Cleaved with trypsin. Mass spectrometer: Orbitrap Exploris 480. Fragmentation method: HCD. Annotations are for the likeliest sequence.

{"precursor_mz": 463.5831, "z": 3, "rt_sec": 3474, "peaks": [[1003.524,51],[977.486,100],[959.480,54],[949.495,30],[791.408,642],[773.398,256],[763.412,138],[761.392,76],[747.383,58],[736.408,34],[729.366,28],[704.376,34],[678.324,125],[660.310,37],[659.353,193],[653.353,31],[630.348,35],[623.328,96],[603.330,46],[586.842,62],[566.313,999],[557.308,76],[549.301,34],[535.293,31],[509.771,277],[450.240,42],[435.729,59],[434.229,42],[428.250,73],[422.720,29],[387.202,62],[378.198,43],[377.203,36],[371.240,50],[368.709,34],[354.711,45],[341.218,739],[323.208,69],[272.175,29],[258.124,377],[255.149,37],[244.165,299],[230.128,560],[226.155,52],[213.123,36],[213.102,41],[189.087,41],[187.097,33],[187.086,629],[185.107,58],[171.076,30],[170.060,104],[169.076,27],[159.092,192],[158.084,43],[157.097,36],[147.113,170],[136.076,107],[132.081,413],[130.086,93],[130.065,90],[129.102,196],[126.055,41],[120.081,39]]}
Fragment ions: 147.113 -> y1 +K, 244.165 -> y2 +P, 341.218 -> y3 +P, 428.250 -> y4 +S, 630.348 -> y6 +TT, 761.392 -> y7 +M, 509.771 -> y9^2 +TR, 566.313 -> y10^2 +L, 659.353 -> y11^2 +W, 258.124 -> b2 +AW, 129.102 -> y1-H2O, 130.086 -> y1-NH3, 226.155 -> y2-H2O, 323.208 -> y3-H2O, 450.240 -> y8-H2O^2, 557.308 -> y10-H2O^2, 230.128 -> a2, 171.076 -> int. TS-H2O, 189.087 -> int. TS, 371.240 -> int. LTR, 159.092 -> immonium W
Rank 1: AWLTRMTTSPPK
Est. probability: 99%
Mods: none
Chemical formula: C62H101N17O17S
Theoretical neutral mass: 1387.7282 Da
Explained intensity: 54%
Bond coverage: 9 of 11
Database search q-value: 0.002
Neutral mass: 1387.727 Da
Residues the ladder does not order: T4-R5